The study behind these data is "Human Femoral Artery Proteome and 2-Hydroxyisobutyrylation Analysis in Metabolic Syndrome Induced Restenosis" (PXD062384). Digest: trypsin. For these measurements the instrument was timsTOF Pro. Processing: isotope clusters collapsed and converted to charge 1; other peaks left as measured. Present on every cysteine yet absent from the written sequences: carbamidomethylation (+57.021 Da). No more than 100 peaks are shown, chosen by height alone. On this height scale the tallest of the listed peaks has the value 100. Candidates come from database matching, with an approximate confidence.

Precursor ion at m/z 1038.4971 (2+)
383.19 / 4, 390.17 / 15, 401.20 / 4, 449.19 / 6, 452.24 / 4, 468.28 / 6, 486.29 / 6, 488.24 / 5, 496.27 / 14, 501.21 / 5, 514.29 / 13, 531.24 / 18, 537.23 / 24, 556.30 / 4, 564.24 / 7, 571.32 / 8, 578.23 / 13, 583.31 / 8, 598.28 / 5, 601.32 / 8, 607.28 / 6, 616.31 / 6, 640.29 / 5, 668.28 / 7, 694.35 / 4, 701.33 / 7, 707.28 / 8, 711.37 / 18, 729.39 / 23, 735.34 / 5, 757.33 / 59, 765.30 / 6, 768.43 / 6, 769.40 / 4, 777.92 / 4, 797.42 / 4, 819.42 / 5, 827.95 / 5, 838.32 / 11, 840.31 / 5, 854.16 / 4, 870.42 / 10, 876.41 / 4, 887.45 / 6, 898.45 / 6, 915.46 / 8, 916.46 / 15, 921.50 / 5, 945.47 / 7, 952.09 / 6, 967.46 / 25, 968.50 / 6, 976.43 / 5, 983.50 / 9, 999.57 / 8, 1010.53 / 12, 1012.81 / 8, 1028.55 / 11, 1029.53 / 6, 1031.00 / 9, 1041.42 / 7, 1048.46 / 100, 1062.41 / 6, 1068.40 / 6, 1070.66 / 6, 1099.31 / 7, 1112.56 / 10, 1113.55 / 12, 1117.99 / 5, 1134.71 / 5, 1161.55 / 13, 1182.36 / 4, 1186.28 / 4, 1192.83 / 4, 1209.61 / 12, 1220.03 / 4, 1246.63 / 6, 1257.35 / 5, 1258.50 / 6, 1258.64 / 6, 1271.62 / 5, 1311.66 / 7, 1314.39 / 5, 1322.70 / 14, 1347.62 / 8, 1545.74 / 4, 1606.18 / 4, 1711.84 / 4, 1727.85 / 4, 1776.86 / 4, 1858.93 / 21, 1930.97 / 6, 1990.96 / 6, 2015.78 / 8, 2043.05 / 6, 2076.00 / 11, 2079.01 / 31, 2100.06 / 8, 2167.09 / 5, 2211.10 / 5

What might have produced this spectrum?
GEITLSQWIPLMEENCR, probability 0.99

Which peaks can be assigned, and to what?
383.19 [b4-H2O]; 401.20 [b4]; 449.19 [y3]; 496.27 [b5-H2O]; 514.29 [b5]; 578.23 [y4]; 583.31 [b6-H2O]; 601.32 [b6]; 707.28 [y5]; 711.37 [b7-H2O]; 729.39 [b7]; 838.32 [y6]; 898.45 [b8-NH3]; 915.46 [b8]; 945.47 [y15 2+]; 1010.53 [b9-H2O]; 1028.55 [b9]; 1048.46 [y8]; 1161.55 [y9]; 1347.62 [y10]; 1776.86 [y14]; 2076.00 [precursor]

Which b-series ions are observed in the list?
b4, b5, b6, b7, b8 and b9.

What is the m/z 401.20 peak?
At m/z 401.20 the ion is b4, which denotes the first 4 residues (GEIT), charge 1+.